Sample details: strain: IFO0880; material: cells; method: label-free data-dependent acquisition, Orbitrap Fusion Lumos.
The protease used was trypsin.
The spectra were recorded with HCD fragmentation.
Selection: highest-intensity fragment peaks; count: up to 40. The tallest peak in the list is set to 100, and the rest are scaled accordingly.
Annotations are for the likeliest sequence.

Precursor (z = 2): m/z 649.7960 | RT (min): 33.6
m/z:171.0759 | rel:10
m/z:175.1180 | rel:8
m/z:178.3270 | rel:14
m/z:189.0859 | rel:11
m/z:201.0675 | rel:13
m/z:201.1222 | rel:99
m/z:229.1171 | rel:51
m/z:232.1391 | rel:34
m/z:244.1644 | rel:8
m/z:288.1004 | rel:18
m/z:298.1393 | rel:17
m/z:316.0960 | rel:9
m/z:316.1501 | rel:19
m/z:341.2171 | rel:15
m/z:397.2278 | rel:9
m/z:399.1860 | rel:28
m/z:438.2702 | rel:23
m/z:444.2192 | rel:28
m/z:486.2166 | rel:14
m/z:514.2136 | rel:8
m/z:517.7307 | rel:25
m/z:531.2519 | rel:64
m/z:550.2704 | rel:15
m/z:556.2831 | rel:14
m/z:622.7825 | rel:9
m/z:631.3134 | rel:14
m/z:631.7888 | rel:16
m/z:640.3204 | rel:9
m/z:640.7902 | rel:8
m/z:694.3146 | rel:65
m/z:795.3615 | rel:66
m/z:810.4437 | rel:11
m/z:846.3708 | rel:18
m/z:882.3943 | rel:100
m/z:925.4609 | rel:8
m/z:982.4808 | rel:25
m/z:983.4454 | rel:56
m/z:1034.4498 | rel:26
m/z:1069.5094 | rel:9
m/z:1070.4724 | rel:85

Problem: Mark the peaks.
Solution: 175.1180 [y1 +R], 232.1391 [y2 +G], 444.2192 [y4 +PD], 531.2519 [y5 +S], 694.3146 [y6 +Y], 795.3615 [y7 +T], 882.3943 [y8 +S], 983.4454 [y9 +T], 1070.4724 [y10 +S], 229.1171 [b2 +DL], 316.1501 [b3 +S], 298.1393 [b3-H2O], 399.1860 [b4-H2O], 486.2166 [b5-H2O], 201.1222 [a2], 640.7902 [parent-H2O++], 171.0759 [internal-ST-H2O], 189.0859 [internal-ST]

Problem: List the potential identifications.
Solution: {"DLSTSTYSPDGR": 0.99}

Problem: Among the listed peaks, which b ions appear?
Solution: b2 and b3.

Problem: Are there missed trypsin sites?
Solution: No missed cleavages.

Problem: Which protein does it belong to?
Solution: Proteasome subunit alpha type (RHTO0S_04e07844g, A0A061AR97, Rhodotorula toruloides), residues 9 to 20 (other genes whose proteins hold it: 2).